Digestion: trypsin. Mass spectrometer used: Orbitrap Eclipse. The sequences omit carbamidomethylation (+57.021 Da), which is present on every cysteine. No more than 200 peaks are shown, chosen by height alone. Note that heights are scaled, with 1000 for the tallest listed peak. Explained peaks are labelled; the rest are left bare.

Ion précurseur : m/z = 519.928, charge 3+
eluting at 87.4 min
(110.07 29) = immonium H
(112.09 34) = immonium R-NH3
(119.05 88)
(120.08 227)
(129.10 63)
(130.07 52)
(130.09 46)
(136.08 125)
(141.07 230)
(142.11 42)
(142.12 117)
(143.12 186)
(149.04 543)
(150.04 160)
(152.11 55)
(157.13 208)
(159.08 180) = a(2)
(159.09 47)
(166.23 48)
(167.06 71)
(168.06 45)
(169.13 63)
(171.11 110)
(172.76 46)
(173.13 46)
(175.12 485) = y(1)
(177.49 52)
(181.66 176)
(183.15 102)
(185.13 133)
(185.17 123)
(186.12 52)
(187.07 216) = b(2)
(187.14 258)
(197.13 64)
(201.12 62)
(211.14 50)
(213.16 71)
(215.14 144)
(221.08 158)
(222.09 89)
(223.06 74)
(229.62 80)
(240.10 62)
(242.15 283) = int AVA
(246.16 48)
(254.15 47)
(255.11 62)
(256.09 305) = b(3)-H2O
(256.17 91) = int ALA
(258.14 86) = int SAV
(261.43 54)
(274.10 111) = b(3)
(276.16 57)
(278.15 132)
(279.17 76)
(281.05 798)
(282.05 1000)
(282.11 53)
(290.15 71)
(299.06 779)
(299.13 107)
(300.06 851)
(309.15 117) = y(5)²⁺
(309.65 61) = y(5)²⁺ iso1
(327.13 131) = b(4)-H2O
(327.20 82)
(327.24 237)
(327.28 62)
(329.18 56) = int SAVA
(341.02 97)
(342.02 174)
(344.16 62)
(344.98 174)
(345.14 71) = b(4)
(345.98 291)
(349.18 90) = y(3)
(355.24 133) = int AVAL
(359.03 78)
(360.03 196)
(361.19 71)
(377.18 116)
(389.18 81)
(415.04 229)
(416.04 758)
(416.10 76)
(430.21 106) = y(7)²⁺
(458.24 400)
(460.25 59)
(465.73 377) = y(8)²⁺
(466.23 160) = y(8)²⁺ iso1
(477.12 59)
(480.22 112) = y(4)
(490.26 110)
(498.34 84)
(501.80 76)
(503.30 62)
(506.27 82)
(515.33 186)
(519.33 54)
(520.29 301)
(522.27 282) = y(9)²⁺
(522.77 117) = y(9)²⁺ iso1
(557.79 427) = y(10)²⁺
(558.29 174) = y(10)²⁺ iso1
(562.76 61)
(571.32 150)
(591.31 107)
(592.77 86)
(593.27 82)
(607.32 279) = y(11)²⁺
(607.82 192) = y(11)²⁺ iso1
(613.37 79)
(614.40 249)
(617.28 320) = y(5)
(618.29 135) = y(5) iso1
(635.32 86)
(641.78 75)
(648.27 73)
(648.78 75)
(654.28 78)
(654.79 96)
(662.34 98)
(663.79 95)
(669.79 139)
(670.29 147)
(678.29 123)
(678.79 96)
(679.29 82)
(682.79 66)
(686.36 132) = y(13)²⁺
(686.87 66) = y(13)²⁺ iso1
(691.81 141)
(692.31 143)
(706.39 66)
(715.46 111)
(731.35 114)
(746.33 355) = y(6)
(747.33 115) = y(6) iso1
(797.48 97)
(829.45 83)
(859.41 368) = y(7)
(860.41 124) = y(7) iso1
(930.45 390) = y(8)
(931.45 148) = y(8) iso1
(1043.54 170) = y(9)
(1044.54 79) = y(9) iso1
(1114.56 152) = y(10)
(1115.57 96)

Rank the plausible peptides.
1. ADSAVALALEHMSSR - 0.99

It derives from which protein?
Acid phosphatase (gpm2, Q6MWZ7), residues 126 to 140.

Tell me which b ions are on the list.
b2, b3 and b4.